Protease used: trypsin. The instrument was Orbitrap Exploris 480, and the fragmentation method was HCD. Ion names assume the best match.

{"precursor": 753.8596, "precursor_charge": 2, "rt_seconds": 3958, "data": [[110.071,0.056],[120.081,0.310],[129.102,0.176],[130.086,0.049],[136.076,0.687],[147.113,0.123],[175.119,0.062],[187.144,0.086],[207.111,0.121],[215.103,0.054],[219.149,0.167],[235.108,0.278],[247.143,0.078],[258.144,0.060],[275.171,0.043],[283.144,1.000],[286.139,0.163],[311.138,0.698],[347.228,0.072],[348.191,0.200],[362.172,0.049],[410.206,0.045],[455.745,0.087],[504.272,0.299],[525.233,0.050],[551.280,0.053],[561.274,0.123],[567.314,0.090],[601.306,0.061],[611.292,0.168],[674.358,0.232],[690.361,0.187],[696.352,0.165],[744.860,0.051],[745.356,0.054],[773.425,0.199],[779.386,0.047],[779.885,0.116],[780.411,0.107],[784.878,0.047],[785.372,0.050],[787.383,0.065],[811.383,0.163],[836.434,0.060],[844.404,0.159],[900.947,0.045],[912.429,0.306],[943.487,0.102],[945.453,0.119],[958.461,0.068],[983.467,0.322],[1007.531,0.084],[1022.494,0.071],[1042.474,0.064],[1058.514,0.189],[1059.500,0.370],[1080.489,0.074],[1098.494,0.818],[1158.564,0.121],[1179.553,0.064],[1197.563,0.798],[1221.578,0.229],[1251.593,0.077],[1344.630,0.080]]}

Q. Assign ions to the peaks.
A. 147.113 is y1+, 275.171 is y3+, 551.280 is y5+, 943.487 is y8+, 1058.514 is y9+, 1221.578 is y10+, 611.292 is y10++, 286.139 is b3+, 129.102 is y1-H2O+, 130.086 is y1-NH3+, 258.144 is a3+, 744.860 is precursor-H2O++, 120.081 is imm. F, 136.076 is imm. Y, 745.356 is precursor-H2O++ M+1

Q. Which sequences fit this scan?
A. {"DGIYDYTKFEGAK": "secure, 99%"}
Apparently also in the isolation window: YFVDATDEGYTVK [z=2] - 311.138 is b2+, 347.228 is y3+, 410.206 is b3+, 525.233 is b4+, 567.314 is y5+, 696.352 is y6+, 811.383 is y7+, 912.429 is y8+, 983.467 is y9+, 1098.494 is y10+, 1197.563 is y11+, 1344.630 is y12+